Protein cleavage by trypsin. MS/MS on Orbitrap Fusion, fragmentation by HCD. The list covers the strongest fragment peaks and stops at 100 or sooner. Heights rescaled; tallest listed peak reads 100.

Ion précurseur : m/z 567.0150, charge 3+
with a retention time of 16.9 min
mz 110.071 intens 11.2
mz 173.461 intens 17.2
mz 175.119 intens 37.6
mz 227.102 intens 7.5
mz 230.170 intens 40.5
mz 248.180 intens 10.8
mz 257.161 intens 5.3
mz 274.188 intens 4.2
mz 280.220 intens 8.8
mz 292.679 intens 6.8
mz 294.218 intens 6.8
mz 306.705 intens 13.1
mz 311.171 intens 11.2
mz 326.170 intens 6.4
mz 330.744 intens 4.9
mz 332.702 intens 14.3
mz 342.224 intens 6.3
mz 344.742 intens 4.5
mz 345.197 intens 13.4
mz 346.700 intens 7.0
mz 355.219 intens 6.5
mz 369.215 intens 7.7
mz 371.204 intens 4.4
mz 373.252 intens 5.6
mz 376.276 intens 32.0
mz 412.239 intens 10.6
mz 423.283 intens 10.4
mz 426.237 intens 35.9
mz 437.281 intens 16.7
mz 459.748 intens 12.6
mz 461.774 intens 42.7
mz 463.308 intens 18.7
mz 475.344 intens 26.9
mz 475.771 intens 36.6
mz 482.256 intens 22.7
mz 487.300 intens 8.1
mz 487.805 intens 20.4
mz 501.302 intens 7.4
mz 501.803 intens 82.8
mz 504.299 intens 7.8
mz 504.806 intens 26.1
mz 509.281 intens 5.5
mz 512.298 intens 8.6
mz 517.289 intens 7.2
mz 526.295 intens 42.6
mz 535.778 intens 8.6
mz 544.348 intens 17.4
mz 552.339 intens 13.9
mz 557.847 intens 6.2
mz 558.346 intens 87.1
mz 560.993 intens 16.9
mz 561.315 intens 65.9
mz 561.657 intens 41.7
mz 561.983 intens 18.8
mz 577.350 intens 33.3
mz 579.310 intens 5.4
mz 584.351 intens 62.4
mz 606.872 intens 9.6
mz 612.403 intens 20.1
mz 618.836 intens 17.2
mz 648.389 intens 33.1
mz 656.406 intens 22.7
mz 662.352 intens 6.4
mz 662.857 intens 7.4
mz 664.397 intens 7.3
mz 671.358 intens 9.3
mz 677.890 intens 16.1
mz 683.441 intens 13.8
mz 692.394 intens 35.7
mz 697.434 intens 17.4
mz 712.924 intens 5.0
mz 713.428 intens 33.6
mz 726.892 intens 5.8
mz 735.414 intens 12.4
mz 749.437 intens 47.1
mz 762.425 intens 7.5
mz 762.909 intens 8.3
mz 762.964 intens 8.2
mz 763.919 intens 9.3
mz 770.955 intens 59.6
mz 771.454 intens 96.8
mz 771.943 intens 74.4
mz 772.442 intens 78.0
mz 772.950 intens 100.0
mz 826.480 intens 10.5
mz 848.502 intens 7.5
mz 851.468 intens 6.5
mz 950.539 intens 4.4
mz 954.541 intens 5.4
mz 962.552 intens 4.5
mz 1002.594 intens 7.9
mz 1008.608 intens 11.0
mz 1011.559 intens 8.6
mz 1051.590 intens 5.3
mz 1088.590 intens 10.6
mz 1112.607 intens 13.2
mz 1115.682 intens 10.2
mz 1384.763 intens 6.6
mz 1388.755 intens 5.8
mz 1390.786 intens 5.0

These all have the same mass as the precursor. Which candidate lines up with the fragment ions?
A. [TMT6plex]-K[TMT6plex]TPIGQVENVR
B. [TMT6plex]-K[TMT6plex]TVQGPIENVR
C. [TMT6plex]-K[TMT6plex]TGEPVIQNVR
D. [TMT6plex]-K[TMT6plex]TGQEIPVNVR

D: [TMT6plex]-K[TMT6plex]TGQEIPVNVR. b and y ion matches: 9 for A, 9 for B, 11 for C and 22 for D.

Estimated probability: 99%
Identified fragments: y1 (175.119); y2 (274.188); y4 (487.300); y5 (584.351); y5++ (292.679); y6 (697.434); y7 (826.480); y8 (954.541); y9 (1011.559); y10 (1112.607); b1++ (294.218); b2++ (344.742); b3++ (373.252); b4++ (437.281); b5 (1002.594); b5++ (501.803); b6 (1115.682); b6++ (558.346); b7++ (606.872); b8++ (656.406); b9++ (713.428); b10++ (762.964); y2-NH3 (257.161); y3-NH3 (371.204); int(PVN) (311.171); tag ion (230.170)